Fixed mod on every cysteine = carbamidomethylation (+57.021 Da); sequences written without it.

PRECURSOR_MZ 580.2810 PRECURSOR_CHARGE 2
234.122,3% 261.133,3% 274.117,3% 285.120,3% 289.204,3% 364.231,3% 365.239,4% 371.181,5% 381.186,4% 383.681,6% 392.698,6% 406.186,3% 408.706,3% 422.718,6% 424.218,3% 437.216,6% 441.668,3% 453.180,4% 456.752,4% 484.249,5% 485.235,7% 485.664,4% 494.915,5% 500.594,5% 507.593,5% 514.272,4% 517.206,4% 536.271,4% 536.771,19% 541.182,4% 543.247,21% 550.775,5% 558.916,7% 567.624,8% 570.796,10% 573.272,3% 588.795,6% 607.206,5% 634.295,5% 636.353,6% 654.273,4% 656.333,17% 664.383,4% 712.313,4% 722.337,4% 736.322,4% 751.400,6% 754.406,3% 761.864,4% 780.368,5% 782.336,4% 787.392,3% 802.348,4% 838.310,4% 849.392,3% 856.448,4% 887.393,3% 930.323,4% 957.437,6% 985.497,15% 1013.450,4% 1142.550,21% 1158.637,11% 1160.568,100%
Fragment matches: y4 406.186 | y5 +H 543.247 | y6 +I 656.333 | y8 +SL 856.448 | y9 +Q(+0.98) 985.497 | y10^2 +S 536.771 | b10 1013.450 | y7-H2O 751.400 | y9-H2O^2 484.249 | int(LIH) 364.231
Peptide call: SSQ(+0.98)SLIHSDGK [confident]
Mods: deamidation on Q3 | Chemical formula: C47H78N14O20 | Precursor mass error: -3.6 ppm | Share of listed intensity explained: 21% | Bonds covered: 7 of 10 | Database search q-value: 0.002 | Precursor neutral mass: 1158.547 Da | Stretches of unproven order: S4-L5, S8-G10

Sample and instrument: The sample derives from Rattus norvegicus. Sample conditions: material: mesenteric artery; extract: anti-acetylated tubulin immunoprecipitation, trypsin and Glu-C digest. The enzyme used for digestion was trypsin. Measured on timsTOF Pro. Where isotope peaks gave a fragment's charge, it was converted to its singly charged m/z.